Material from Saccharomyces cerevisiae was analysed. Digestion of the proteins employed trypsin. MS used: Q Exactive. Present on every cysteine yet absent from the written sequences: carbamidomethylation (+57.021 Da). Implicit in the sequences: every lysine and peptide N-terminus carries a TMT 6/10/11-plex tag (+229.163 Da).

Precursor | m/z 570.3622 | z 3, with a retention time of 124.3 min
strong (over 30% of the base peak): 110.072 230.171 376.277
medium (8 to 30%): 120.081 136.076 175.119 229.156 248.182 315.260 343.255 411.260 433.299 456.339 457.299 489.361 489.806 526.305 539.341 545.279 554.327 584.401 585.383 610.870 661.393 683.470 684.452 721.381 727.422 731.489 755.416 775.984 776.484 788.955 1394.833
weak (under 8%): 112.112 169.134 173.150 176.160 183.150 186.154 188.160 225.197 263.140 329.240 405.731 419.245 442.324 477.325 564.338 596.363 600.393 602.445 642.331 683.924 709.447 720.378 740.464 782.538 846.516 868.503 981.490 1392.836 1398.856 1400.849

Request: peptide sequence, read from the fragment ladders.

Precursor at m/z 570.3622 and 3+, hence neutral mass 1708.065 Da.

With water plus a proton (19.018) as the starting point, the y ladder from the C-terminus reads:
y1 376.277: +357.259 = K(+229.16)
y2 489.361: +113.084 = L/I
y3 602.445: +113.084 = L/I
y4 731.489: +129.044 = E
y5 846.516: +115.027 = D
Mass difference, last y ion to MH+: 862.56 = an unresolved gap

These singly charged ions give only part of the sequence: [862.56 Da]DELLK. Mass does not tell L from I, so L stands for either.

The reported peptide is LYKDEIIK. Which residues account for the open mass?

Gap 862.56 -> [TMT6plex]-LYK[TMT6plex] (862.568)
Calculated mass 1708.074 Da; observed 1708.065 Da.

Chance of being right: 0.99
Fragment annotation: 376.277 y1 | 489.361 y2 | 602.445 y3 | 731.489 y4 | 846.516 y5 | 683.924 y7++ | 343.255 b1 | 489.806 b4++ | 554.327 b5++ | 610.870 b6++ | 315.260 a1 | 136.076 imm. Y | 230.171 tag ion